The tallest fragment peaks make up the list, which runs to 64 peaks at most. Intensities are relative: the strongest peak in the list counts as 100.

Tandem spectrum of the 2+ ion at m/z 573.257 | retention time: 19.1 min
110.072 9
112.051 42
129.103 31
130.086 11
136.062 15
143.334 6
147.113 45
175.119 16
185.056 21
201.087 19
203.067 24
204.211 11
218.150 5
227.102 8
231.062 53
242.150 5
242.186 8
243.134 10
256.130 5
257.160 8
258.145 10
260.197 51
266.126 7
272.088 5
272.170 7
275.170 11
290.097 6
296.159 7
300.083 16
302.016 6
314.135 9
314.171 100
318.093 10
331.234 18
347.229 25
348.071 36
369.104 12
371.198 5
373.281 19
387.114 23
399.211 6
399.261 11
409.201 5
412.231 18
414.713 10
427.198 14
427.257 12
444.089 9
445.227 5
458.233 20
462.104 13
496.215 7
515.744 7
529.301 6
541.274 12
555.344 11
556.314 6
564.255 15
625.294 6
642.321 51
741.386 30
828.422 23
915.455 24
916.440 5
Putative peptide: DDSSVTEHQK 99%
Mods: none | Molecular formula: C45H72N14O21 | Explained intensity: 46% | From protein: Carnitine O-acetyltransferase (CRAT, P43155) | Peptide ends: one end was not made by the enzyme | Stretches of unproven order: none
Matched peaks:
110.072 9 H immonium
112.051 42 ?
129.103 31 y1-H2O+
130.086 11 y1-NH3+
136.062 15 ?
143.334 6 ?
147.113 45 y1+
175.119 16 ?
185.056 21 ?
201.087 19 ?
203.067 24 a2+
204.211 11 ?
218.150 5 ?
227.102 8 ?
231.062 53 b2+
242.150 5 ?
242.186 8 ?
243.134 10 ?
256.130 5 ?
257.160 8 y2-H2O+
258.145 10 y2-NH3+
260.197 51 ?
266.126 7 int. HQ
272.088 5 ?
272.170 7 ?
275.170 11 y2+
290.097 6 a3+
296.159 7 ?
300.083 16 b3-H2O+
302.016 6 ?
314.135 9 ?
314.171 100 ?
318.093 10 b3+
331.234 18 ?
347.229 25 ?
348.071 36 ?
369.104 12 ?
371.198 5 y6++
373.281 19 ?
387.114 23 b4-H2O+
399.211 6 ?
399.261 11 ?
409.201 5 ?
412.231 18 y3+
414.713 10 y7++
427.198 14 ?
427.257 12 ?
444.089 9 ?
445.227 5 ?
458.233 20 y8++
462.104 13 ?
496.215 7 int. TEHQ
515.744 7 y9++
529.301 6 ?
541.274 12 y4+
555.344 11 ?
556.314 6 ?
564.255 15 prec-H2O++
625.294 6 y5-NH3+
642.321 51 y5+
741.386 30 y6+
828.422 23 y7+
915.455 24 y8+
916.440 5 ?

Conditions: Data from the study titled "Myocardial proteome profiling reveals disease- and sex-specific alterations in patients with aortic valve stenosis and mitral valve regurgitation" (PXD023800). In terms of species, the sample is from Homo sapiens. Experimental condition: run type: pooled QC; method: Q Exactive HF-X, label-free data-dependent acquisition, unfractionated. The digesting enzyme was trypsin. How were the ions fragmented? By HCD.